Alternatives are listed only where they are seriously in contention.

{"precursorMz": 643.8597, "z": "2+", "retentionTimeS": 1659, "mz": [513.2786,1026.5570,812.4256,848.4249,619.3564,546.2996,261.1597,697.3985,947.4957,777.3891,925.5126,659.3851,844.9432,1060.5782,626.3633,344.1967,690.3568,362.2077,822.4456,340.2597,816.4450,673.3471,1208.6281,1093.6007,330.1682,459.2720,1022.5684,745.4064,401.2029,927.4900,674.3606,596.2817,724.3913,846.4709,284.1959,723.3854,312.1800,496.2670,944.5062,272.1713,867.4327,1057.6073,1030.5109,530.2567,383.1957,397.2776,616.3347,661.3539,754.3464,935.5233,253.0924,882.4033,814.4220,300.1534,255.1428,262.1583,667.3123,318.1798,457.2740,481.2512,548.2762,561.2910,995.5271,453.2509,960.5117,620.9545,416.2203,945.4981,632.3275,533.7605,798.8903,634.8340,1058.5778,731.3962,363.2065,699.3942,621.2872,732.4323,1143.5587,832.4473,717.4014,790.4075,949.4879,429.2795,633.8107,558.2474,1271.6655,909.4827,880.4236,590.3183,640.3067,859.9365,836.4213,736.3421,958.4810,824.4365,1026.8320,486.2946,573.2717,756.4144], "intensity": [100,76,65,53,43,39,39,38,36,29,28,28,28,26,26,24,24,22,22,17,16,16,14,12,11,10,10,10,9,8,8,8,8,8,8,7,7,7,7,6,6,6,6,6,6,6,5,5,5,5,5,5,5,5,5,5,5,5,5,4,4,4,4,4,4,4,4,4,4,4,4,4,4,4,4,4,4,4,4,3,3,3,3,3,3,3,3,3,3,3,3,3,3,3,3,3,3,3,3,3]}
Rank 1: FITLDALPGSPR
Match confidence: high, 99%
Alternative assignments: none found
Modifications: none | Molecular formula: C59H95N15O17 | Calculated mass: 1285.7030 Da | Bonds covered: 8 of 11 | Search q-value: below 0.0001 | Order not shown by the fragments: F1-I2, G9-S10, P11-R12
Fragment assignments: 255.1428: y2-NH3 | 261.1597: b2 | 272.1713: y2 | 300.1534: int(LDA) | 330.1682: int(TLD) | 344.1967: b3-H2O | 362.2077: b3 | 401.2029: int(TLDA) | 416.2203: y4 | 513.2786: y5 | 590.3183: b5 | 626.3633: y6 | 661.3539: b6 | 697.3985: y7 | 812.4256: y8 | 925.5126: y9 | 1026.5570: y10
Likely also present: LKPFVHDASLYLSGQVR/3 at m/z 644.02, with 546.2996: y5 | 659.3851: y6 | 822.4456: y7 | 995.5271: b9 | 1022.5684: y9 | 1093.6007: y10 | 1208.6281: y11

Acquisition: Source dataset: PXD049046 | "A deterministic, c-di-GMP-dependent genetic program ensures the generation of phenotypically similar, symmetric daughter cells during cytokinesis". Derived from Myxococcus xanthus. Peptides were generated by digestion with trypsin. The instrument in this experiment was Orbitrap Exploris 480; ions were fragmented by HCD.